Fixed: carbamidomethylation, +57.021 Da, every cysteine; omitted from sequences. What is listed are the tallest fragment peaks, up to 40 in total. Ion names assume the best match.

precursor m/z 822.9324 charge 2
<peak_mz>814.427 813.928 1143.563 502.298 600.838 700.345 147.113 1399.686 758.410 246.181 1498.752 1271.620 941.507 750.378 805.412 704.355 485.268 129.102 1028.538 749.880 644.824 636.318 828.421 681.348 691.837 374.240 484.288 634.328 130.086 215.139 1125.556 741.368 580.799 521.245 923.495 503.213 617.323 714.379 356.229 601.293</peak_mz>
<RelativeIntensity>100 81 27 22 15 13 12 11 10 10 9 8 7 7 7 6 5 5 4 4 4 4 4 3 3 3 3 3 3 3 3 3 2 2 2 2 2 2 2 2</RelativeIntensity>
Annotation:
| m/z | ion |
|---|---|
| 147.113 | y1+ |
| 246.181 | y2+ |
| 374.240 | y3+ |
| 502.298 | y4+ |
| 617.323 | y5+ |
| 704.355 | y6+ |
| 600.838 | y10++ |
| 758.410 | y13++ |
| 601.293 | b5+ |
| 714.379 | b6+ |
| 828.421 | b7+ |
| 941.507 | b8+ |
| 1028.538 | b9+ |
| 1143.563 | b10+ |
| 1271.620 | b11+ |
| 636.318 | b11++ |
| 1399.686 | b12+ |
| 700.345 | b12++ |
| 1498.752 | b13+ |
| 749.880 | b13++ |
| 129.102 | y1-H2O+ |
| 130.086 | y1-NH3+ |
| 356.229 | y3-H2O+ |
| 484.288 | y4-H2O+ |
| 485.268 | y4-NH3+ |
| 923.495 | b8-H2O+ |
| 1125.556 | b10-H2O+ |
| 691.837 | b12-NH3++ |
| 741.368 | b13-NH3++ |
| 215.139 | a2+ |
| 813.928 | prec-H2O++ |
| 750.378 | b13++ iso1 |
| 814.427 | prec-H2O++ iso1 |
Plausible peptides:
  ELSDRLNLSDQQVK (confidence 99%)
Formula: C68H117N21O26 | Monoisotopic mass: 1643.8479 Da | Error: +1.4 ppm | Observed mass: 1643.850 Da | Stretches of unproven order: L2-D4

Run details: Experimental condition: run type: standard. Frag. method: HCD. Origin: chemical peptide synthesis.